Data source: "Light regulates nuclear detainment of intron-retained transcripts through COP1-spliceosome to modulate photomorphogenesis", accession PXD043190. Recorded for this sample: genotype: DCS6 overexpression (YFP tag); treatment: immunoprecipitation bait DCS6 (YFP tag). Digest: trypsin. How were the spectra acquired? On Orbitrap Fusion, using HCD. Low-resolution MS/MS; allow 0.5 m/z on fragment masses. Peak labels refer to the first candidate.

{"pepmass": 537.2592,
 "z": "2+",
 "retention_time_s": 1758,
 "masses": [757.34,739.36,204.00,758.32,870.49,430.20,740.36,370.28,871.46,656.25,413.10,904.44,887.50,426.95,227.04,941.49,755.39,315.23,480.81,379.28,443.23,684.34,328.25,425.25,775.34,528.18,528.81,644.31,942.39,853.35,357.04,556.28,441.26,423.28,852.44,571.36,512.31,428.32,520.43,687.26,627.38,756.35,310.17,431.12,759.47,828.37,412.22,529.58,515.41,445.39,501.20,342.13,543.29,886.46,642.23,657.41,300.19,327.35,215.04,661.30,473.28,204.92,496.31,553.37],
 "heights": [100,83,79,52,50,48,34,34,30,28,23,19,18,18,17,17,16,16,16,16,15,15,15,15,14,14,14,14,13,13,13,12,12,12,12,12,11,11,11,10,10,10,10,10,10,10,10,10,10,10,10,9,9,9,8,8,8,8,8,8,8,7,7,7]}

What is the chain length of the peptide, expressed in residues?
10 amino acid residues.

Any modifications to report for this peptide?
None.

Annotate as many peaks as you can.
y2 204.00, y3-NH3 300.19, b3 315.23, b4-H2O 412.22, b4-NH3 413.10, b4 430.20, b4 isotope 431.12, precursor-H2O 2+ 528.18, y6 644.31, b6 656.25, b6 isotope 657.41, b7-H2O 739.36, b7-H2O isotope 740.36, b7 757.34, b7 isotope 758.32, b8-H2O 852.44, b8 870.49, b8 isotope 871.46, y8 887.50, b9 941.49, b9 isotope 942.39

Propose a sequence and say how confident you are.
DAKDPETLAN (confidence 0.99)